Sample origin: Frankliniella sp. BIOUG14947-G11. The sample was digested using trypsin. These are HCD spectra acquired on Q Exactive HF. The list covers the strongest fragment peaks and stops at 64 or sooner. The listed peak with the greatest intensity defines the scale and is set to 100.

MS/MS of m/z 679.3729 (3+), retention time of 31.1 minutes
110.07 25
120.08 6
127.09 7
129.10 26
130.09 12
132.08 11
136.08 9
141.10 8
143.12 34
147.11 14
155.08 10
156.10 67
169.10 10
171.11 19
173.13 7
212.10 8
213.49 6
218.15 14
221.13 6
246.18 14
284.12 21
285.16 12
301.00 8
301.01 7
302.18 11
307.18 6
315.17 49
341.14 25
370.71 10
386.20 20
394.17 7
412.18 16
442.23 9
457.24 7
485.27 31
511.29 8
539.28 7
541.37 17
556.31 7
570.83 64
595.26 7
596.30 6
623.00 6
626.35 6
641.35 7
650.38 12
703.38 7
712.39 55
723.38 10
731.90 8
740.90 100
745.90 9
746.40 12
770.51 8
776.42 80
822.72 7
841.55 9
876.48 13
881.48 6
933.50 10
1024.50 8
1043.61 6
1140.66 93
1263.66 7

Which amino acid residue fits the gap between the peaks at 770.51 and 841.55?
Measured gap 71.04 versus residue mass 71.04: a match to alanine (A).

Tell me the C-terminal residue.
Lysine (K)

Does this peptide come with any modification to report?
Yes, report lactylation on K4.

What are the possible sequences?
AVNK(+72.02)AGPGEPSDATKPIIAK (prob. 90%)

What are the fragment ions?
740.90 = y15(2+), 1140.66 = y11, 776.42 = y16(2+), 570.83 = y11(2+), 712.39 = y14(2+), 315.17 = int. NK(+72.02), 143.12 = a2, 485.27 = b4, 129.10 = y1-H2O, 341.14 = int. GPGE, 284.12 = int. PGE, 386.20 = int. NK(+72.02)A, 171.11 = b2, 541.37 = y5, 147.11 = y1, 218.15 = y2, 876.48 = y17(2+), 130.09 = y1-NH3, 285.16 = b3, 155.08 = int. GP, 933.50 = y18(2+), 841.55 = y8, 770.51 = y7, 731.90 = y15-H2O(2+), 212.10 = int. GPG, 127.09 = int. GP-CO, 556.31 = b5, 703.38 = y14-H2O(2+), 539.28 = b5-NH3, 1043.61 = y10, 596.30 = b6-NH3, 626.35 = y12-H2O(2+)

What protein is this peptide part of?
Twitchin isoform X2 (LOC113201767, A0A9C6X3R7, Frankliniella occidentalis), residues 2364 to 2383 (other genes whose proteins hold it: 1).

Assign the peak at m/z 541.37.
m/z 541.37 corresponds to y5, i.e. the last 5 residues (PIIAK), charge 1+.